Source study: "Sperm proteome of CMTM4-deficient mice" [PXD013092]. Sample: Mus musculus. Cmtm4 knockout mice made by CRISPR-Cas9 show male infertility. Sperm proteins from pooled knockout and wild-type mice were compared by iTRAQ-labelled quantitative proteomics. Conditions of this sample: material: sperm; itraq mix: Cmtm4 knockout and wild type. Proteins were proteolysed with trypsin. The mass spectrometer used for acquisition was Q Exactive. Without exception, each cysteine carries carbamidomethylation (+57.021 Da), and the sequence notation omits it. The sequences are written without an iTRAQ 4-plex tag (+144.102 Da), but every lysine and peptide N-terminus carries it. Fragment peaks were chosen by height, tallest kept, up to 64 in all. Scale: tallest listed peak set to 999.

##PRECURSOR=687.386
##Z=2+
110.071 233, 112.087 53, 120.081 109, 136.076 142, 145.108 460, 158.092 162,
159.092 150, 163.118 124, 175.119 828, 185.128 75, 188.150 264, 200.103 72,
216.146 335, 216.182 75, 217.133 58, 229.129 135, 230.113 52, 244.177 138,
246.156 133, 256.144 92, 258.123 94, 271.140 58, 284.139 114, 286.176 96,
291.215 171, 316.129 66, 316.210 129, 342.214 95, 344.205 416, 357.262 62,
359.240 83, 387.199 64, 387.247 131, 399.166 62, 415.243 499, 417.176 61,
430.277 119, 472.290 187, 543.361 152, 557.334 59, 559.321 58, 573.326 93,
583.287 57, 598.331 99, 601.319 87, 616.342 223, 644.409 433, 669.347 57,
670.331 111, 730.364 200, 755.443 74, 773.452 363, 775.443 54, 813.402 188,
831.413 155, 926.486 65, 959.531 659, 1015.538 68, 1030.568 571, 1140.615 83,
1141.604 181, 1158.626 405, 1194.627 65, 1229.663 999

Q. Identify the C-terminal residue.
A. The residue is arginine (R).

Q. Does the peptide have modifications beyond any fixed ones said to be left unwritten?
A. Nope.

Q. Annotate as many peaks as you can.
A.
175.119	y1
246.156	y2
359.240	y3
430.277	y4
543.361	y5
644.409	y6
773.452	y7
959.531	y8
1030.568	y9
1158.626	y10
216.146	b1
344.205	b2
415.243	b3
601.319	b4
730.364	b5
831.413	b6
1015.538	b8
158.092	y1-NH3
229.129	y2-NH3
342.214	y3-NH3
755.443	y7-H2O
1140.615	y10-H2O
1141.604	y10-NH3
813.402	b6-H2O
926.486	b7-H2O
188.150	a1
316.210	a2
387.247	a3
573.326	a4
185.128	int. LA
200.103	int. QA
258.123	int. AW
286.176	int. TLA
316.129	int. WE
399.166	int. WET-H2O
417.176	int. WET
112.087	Imm-R-NH3
159.092	Imm-W
145.108	tag ion

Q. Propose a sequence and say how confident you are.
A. AQAWETLALAR
Confidence: high
Runners-up: none found

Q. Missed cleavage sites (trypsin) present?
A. No missed sites.